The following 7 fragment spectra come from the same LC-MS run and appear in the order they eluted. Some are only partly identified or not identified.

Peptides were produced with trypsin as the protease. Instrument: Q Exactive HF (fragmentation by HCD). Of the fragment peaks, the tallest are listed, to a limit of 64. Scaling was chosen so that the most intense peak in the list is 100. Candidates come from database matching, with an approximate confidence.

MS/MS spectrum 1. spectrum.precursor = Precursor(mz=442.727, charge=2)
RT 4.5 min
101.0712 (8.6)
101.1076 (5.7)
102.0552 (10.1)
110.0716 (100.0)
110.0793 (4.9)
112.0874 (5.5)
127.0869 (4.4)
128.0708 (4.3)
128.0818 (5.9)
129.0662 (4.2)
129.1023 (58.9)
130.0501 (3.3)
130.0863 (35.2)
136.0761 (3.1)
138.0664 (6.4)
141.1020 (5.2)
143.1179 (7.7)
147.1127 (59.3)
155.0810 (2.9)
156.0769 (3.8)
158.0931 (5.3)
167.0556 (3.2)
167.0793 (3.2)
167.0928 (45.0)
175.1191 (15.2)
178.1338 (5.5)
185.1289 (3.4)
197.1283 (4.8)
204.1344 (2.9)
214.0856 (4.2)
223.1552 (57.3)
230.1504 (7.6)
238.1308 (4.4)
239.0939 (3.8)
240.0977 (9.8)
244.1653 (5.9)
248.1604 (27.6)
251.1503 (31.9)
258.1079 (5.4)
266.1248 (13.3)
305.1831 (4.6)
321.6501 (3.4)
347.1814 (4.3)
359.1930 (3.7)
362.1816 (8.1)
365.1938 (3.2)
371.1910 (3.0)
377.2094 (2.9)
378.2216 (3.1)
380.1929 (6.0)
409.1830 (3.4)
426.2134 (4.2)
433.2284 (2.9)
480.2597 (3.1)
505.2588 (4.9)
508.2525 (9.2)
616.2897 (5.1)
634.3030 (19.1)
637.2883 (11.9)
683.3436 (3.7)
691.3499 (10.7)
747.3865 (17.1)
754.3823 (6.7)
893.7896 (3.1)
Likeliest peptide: HIEQETK (secure)
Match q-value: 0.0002
Assigned peaks:
101.0712,imm Q
101.1076,imm K
102.0552,imm E
110.0716,imm H
129.1023,y(1)-H2O
130.0863,y(1)-NH3
147.1127,y(1)
223.1552,a(2)
230.1504,y(2)-H2O
240.0977,int(EQ-H2O)
248.1604,y(2)
251.1503,b(2)
258.1079,int(EQ)
359.1930,y(3)-H2O
362.1816,b(3)-H2O
365.1938,y(6)-H2O++
371.1910,int(IEQ)
380.1929,b(3)
480.2597,a(4)
505.2588,y(4)
508.2525,b(4)
616.2897,y(5)-H2O
634.3030,y(5)
637.2883,b(5)
747.3865,y(6)

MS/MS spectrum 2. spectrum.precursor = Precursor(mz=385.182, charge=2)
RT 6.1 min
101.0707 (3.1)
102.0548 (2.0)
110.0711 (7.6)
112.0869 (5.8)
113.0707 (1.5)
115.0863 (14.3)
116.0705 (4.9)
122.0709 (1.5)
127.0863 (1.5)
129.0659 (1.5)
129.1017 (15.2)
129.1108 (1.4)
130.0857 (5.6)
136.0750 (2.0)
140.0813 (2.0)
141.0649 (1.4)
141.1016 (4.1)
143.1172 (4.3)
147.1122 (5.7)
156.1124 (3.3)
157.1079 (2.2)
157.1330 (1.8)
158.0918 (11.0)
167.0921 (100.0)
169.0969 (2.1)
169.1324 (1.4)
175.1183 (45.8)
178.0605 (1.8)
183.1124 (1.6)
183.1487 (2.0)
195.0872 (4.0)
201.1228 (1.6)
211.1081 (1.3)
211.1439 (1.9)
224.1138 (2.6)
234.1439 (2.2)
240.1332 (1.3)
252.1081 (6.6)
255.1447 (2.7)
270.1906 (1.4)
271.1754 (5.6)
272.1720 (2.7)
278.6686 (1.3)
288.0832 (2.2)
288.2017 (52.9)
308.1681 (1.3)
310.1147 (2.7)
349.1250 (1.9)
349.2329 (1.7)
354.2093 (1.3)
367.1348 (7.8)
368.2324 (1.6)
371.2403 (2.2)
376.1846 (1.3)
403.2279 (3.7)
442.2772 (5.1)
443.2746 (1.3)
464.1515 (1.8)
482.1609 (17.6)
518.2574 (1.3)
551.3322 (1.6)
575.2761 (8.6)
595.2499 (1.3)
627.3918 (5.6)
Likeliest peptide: GHGDDLR (favoured)
Assigned peaks:
110.0711,imm H
112.0869,imm R-NH3
157.1079,y(1)-H2O
158.0918,y(1)-NH3
167.0921,a(2)
175.1183,y(1)
195.0872,b(2)
224.1138,a(3)
252.1081,b(3)
270.1906,y(2)-H2O
271.1754,y(2)-NH3
288.0832,int(GDD)
288.2017,y(2)
310.1147,int(HGD)
349.1250,b(4)-H2O
367.1348,b(4)
403.2279,y(3)
464.1515,b(5)-H2O
482.1609,b(5)
518.2574,y(4)
575.2761,y(5)
595.2499,b(6)

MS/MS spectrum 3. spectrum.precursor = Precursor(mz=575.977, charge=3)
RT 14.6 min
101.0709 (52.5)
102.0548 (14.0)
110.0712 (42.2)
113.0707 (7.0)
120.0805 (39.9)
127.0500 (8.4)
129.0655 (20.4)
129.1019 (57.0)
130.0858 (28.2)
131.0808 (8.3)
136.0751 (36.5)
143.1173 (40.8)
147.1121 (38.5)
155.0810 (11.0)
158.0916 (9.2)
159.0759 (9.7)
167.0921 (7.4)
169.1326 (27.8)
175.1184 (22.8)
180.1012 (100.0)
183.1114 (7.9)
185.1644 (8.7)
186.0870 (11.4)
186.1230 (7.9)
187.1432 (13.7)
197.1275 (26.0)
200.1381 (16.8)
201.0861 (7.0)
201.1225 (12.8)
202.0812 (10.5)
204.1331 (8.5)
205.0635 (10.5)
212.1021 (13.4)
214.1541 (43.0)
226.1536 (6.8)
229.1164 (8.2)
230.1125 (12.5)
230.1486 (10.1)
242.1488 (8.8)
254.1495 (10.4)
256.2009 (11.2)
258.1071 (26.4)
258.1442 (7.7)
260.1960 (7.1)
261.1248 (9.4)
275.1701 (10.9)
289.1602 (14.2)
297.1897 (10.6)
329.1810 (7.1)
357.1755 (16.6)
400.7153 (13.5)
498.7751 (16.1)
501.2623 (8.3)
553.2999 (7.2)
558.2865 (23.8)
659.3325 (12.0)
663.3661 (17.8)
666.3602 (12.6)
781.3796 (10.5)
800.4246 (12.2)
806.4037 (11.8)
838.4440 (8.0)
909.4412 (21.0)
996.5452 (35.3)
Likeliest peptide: LM(ox)GAEVIPVHSGSATLK (probable)
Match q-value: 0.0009
Assigned peaks:
102.0548,imm E
110.0712,imm H
129.1019,y(1)-H2O
130.0858,y(1)-NH3
147.1121,y(1)
197.1275,b(2)-CH4SO
254.1495,b(3)-CH4SO
260.1960,y(2)
261.1248,b(2)
400.7153,y(8)++
498.7751,y(10)++
553.2999,b(6)-CH4SO
663.3661,y(7)
800.4246,y(8)
996.5452,y(10)

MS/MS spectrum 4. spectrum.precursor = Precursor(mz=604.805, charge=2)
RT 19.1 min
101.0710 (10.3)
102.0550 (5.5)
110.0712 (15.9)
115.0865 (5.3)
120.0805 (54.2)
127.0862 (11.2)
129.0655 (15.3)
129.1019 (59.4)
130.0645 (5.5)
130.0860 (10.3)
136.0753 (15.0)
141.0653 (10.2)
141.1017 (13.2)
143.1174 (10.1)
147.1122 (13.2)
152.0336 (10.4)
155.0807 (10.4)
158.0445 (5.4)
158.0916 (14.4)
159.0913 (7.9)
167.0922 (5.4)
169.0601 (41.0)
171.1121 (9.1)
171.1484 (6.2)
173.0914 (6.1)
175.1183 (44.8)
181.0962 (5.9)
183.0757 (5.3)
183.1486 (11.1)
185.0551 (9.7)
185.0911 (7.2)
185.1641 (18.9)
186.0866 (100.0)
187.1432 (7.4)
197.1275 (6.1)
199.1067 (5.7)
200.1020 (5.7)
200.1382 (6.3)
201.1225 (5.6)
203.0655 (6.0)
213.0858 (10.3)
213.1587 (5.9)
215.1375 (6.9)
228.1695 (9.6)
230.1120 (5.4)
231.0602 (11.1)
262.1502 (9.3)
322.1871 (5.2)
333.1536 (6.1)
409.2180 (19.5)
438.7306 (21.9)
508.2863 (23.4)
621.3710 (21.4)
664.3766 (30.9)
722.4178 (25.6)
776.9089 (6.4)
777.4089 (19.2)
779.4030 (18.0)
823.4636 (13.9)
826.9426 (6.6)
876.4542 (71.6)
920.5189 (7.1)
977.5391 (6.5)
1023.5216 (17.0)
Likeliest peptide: GQFPDTQLFR (secure)
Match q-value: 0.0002
Assigned peaks:
101.0710,imm Q
120.0805,imm F
158.0916,a(2)
169.0601,b(2)-NH3
175.1183,y(1)
185.0911,int(PD-CO)
186.0866,b(2)
213.0858,int(PD)
230.1120,int(TQ)
322.1871,y(2)
333.1536,b(3)
438.7306,y(7)++
664.3766,y(5)
779.4030,y(6)
876.4542,y(7)
1023.5216,y(8)

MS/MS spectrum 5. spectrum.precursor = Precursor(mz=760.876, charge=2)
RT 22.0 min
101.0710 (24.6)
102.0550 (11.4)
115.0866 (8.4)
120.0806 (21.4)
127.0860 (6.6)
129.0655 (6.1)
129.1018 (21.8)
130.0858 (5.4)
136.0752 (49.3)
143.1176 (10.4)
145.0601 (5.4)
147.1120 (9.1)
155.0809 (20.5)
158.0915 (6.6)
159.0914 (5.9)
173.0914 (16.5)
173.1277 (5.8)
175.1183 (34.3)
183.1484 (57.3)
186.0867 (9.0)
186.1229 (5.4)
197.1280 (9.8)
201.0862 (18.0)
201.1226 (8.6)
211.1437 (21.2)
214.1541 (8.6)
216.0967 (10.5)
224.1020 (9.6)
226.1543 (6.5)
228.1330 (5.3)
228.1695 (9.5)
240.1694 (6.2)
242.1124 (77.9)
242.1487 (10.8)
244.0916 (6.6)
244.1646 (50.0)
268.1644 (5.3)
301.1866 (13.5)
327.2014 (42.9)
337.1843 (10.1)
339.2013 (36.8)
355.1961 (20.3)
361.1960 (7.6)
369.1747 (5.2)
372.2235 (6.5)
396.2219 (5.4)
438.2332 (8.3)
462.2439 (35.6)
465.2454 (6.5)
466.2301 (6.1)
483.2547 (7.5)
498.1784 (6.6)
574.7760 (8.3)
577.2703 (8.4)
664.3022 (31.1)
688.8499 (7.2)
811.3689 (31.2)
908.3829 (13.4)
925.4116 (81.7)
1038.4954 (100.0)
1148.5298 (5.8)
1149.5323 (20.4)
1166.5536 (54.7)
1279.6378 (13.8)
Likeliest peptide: SGPLQLNFSDTWR (secure)
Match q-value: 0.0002
Assigned peaks:
101.0710,imm Q
120.0806,imm F
127.0860,int(GP-CO)
145.0601,b(2)
155.0809,int(GP)
158.0915,y(1)-NH3
159.0914,imm W
175.1183,y(1)
183.1484,int(PL-CO)
211.1437,int(PL)
214.1541,int(LQ-CO)
224.1020,b(3)-H2O
228.1330,int(LN)
242.1124,b(3)
242.1487,int(LQ)
268.1644,int(GPL)
327.2014,a(4)
337.1843,b(4)-H2O
339.2013,int(PLQ)
355.1961,b(4)
361.1960,y(2)
396.2219,int(GPLQ)
462.2439,y(3)
465.2454,b(5)-H2O
466.2301,b(5)-NH3
483.2547,b(5)
574.7760,y(9)-H2O++
577.2703,y(4)
664.3022,y(5)
688.8499,y(11)++
811.3689,y(6)
908.3829,y(7)-NH3
925.4116,y(7)
1038.4954,y(8)
1149.5323,y(9)-NH3
1166.5536,y(9)
1279.6378,y(10)

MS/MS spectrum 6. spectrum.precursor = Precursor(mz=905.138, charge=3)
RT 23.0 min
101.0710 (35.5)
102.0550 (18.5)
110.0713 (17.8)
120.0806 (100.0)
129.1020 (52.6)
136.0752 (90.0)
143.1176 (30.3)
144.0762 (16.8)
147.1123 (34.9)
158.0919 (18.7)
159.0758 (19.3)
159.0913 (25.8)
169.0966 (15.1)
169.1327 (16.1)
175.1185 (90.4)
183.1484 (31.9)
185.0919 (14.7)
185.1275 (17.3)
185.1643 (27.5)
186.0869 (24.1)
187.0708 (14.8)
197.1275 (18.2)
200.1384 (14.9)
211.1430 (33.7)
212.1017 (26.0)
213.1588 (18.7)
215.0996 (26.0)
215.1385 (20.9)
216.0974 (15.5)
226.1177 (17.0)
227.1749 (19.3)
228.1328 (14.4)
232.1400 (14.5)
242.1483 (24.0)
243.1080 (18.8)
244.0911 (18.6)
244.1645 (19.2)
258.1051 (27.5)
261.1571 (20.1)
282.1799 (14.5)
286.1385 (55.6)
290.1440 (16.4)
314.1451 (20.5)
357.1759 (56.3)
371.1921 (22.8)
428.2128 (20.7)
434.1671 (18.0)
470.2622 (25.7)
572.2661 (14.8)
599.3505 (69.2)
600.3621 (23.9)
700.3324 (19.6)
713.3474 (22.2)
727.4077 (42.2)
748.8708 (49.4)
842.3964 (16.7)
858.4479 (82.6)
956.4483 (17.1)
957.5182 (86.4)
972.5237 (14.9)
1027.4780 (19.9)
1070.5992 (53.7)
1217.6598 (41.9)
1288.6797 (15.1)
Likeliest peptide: VDAAIAAGDKEAAQNAFLVMQPLVDR (secure)
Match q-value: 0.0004
Assigned peaks:
101.0710,imm Q
102.0550,imm E
120.0806,imm F
158.0919,y(1)-NH3
159.0758,int(DA-CO)
175.1185,y(1)
183.1484,int(PL-CO)
185.1275,int(AI)
185.1643,int(LV-CO)
186.0869,int(NA)
187.0708,int(DA)
211.1430,int(PL)
213.1588,int(LV)
215.0996,b(2)
226.1177,int(QP)
243.1080,int(QN)
244.0911,int(AGD)
261.1571,int(FL)
286.1385,b(3)
290.1440,y(2)
314.1451,int(AQN)
357.1759,b(4)
371.1921,int(DAAI)
470.2622,b(5)
599.3505,y(5)
713.3474,b(15)++
727.4077,y(6)
748.8708,b(16)++
858.4479,y(7)
957.5182,y(8)
1070.5992,y(9)
1217.6598,y(10)

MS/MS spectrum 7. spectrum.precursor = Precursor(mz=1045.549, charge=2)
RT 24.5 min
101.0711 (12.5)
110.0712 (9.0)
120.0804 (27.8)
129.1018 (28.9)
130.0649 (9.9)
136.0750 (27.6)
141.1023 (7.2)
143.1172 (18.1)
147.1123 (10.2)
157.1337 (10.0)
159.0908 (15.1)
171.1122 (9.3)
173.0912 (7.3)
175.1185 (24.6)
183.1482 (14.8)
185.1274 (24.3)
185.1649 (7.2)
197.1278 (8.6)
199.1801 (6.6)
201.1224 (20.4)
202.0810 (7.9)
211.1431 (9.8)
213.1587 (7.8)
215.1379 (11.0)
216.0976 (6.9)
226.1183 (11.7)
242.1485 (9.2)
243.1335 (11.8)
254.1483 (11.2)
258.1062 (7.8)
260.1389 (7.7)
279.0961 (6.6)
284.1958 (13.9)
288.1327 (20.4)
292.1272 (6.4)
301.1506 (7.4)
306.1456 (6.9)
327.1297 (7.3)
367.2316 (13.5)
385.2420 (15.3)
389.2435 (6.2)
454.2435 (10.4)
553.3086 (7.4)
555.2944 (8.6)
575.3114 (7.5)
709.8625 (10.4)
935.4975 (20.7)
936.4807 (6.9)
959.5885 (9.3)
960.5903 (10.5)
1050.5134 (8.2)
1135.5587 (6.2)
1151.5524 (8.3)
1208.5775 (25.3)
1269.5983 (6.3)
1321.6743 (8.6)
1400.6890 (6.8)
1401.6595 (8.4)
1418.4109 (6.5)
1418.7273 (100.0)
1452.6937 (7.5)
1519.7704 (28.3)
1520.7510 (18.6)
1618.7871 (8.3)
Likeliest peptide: LAVTWTPIGTDVNFGEITR (secure)
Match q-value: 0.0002
Assigned peaks:
120.0804,imm F
143.1172,int(AV-CO)
157.1337,a(2)
159.0908,imm W
171.1122,int(AV)
175.1185,y(1)
183.1482,int(PI-CO)
185.1274,b(2)
197.1278,int(IT-H2O)
201.1224,int(VT)
211.1431,int(PI)
215.1379,int(IT)
243.1335,int(EI)
260.1389,int(TW-CO)
284.1958,b(3)
288.1327,int(TW)
367.2316,b(4)-H2O
385.2420,b(4)
389.2435,y(3)
553.3086,b(5)-H2O
575.3114,y(5)
709.8625,y(13)++
935.4975,y(8)
1050.5134,y(9)
1151.5524,y(10)
1208.5775,y(11)
1321.6743,y(12)
1400.6890,y(13)-H2O
1418.7273,y(13)
1519.7704,y(14)